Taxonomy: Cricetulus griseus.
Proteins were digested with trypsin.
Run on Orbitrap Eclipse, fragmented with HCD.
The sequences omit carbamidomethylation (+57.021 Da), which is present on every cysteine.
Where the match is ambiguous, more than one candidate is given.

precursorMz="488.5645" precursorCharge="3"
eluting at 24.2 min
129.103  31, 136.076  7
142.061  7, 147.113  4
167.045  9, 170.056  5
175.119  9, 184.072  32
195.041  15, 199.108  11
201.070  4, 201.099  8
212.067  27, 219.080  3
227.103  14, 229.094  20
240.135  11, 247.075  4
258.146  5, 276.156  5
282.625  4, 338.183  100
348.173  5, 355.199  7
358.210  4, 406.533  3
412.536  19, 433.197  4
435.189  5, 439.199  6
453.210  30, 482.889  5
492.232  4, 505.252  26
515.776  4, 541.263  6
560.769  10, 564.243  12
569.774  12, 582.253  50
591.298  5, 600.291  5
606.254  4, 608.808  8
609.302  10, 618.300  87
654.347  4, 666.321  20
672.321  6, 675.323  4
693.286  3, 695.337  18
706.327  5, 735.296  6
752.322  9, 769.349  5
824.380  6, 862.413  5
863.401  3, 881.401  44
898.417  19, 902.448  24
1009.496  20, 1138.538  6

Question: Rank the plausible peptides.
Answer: NNPEKGEIEDYR (0.99)

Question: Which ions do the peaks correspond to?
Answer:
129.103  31 ?, 136.076  7 immonium Y
142.061  7 ?, 147.113  4 ?
167.045  9 ?, 170.056  5 ?
175.119  9 y1, 184.072  32 ?
195.041  15 ?, 199.108  11 PE-CO internal
201.070  4 ?, 201.099  8 a2
212.067  27 b2-NH3, 219.080  3 ?
227.103  14 PE internal, 229.094  20 b2
240.135  11 EK-H2O internal, 247.075  4 ?
258.146  5 EK internal, 276.156  5 ?
282.625  4 y4-H2O^2, 338.183  100 y2
348.173  5 y5^2, 355.199  7 PEK internal
358.210  4 ?, 406.533  3 ?
412.536  19 y10^3, 433.197  4 ?
435.189  5 ?, 439.199  6 ?
453.210  30 y3, 482.889  5 precursor-NH3^3
492.232  4 ?, 505.252  26 y8^2
515.776  4 ?, 541.263  6 PEKGE internal
560.769  10 y9-H2O^2, 564.243  12 y4-H2O
569.774  12 y9^2, 582.253  50 y4
591.298  5 ?, 600.291  5 ?
606.254  4 ?, 608.808  8 ?
609.302  10 ?, 618.300  87 y10^2
654.347  4 PEKGEI internal, 666.321  20 y11-H2O^2
672.321  6 ?, 675.323  4 y11^2
693.286  3 ?, 695.337  18 y5
706.327  5 ?, 735.296  6 ?
752.322  9 b7-NH3, 769.349  5 b7
824.380  6 y6, 862.413  5 ?
863.401  3 ?, 881.401  44 y7
898.417  19 ?, 902.448  24 ?
1009.496  20 y8, 1138.538  6 y9